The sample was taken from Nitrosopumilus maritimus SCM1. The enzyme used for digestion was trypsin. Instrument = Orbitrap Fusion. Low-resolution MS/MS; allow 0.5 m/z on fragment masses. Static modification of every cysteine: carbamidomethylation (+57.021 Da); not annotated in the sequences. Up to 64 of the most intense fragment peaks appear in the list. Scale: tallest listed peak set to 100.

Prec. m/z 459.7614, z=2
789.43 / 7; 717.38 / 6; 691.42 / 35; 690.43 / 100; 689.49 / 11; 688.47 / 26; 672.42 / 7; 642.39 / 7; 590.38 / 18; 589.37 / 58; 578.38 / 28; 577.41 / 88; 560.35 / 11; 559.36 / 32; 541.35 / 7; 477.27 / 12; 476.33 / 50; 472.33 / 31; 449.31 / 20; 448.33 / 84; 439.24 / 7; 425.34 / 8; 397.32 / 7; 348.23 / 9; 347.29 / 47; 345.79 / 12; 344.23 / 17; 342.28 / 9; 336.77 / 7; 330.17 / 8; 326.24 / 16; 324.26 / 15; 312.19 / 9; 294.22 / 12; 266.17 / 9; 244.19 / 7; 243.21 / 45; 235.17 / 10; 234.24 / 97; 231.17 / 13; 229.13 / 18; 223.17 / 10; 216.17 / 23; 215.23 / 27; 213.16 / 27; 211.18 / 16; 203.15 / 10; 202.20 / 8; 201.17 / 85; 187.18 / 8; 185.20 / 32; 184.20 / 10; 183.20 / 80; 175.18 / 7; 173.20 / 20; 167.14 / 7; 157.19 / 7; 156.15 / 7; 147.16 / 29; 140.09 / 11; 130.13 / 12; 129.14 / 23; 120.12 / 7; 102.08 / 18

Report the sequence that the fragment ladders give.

Since the precursor at m/z 459.7614 has charge 2+, its neutral mass is 917.508 Da.

From a start of water plus a proton (19.018), the y ions read from the C-terminal end:
y1 147.16: +128.14 = K/Q
y2 234.24: +87.08 = S
y3 347.29: +113.05 = L/I
y4 448.33: +101.04 = T
y5 577.41: +129.08 = E
y6 690.43: +113.02 = L/I
y7 789.43: +99.00 = V
What remains between the final y ion and the whole peptide (MH+)? 129.09 = E

We read the b series from the N-terminus, starting from a proton (1.007):
b2 229.13: +228.12 = tentatively D + L/I, or E + V, or M + P, or N + N, order unknown
b3 342.28: +113.15 = L/I

matched_peptide = EVLETLSK; calculated_mass = 917.507 Da. Caveat: nothing in these steps tells L from I or K from Q.

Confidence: 0.98
Matched peaks:
690.43 y6
234.24 y2
577.41 y5
201.17 a2
448.33 y4
347.29 y3
691.42 y6 isotope
147.16 y1
578.38 y5 isotope
129.14 y1-H2O
449.31 y4 isotope
102.08 a1
229.13 b2
211.18 b2-H2O
324.26 b3-H2O
345.79 y6^2+
342.28 b3
330.17 y3-NH3
336.77 y6-H2O^2+
672.42 y6-H2O
789.43 y7